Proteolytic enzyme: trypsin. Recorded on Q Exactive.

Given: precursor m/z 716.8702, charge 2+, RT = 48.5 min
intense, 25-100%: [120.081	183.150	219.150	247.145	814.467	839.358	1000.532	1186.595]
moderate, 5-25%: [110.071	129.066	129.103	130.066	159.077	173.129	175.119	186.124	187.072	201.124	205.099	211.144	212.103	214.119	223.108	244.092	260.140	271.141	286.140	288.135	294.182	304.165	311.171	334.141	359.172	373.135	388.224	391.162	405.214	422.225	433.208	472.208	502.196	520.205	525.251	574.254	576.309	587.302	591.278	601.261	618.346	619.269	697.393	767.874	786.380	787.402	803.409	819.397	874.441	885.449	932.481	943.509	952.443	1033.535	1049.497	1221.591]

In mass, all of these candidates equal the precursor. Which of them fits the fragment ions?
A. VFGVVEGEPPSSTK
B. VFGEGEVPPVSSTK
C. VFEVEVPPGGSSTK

It is B, VFGEGEVPPVSSTK. The b and y ion matches total 4 for A, 10 for B and 3 for C.

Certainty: 99%
Explained peaks: 120.081 Imm-F, 129.103 y1-H2O, 159.077 internal GE-CO, 187.072 internal GE, 205.099 internal FG, 219.150 a2, 244.092 internal GEG, 247.145 b2, 286.140 internal GEV, 294.182 internal VPP, 304.165 b3, 334.141 internal FGE, 373.135 internal GEGE, 391.162 internal FGEG, 405.214 a4, 422.225 y4, 433.208 b4, 591.278 a6, 601.261 b6-H2O, 618.346 y6, 619.269 b6, 697.393 y7-H2O, 814.467 y8, 943.509 y9, 1000.532 y10, 1186.595 y12
Looks chimeric with: NVGMTIGADGSISGR (2+, m/z 717.85): 175.119 y1, 214.119 b2, 271.141 b3, 576.309 y6, 819.397 y9, 932.481 y10, 1033.535 y11, 1221.591 y13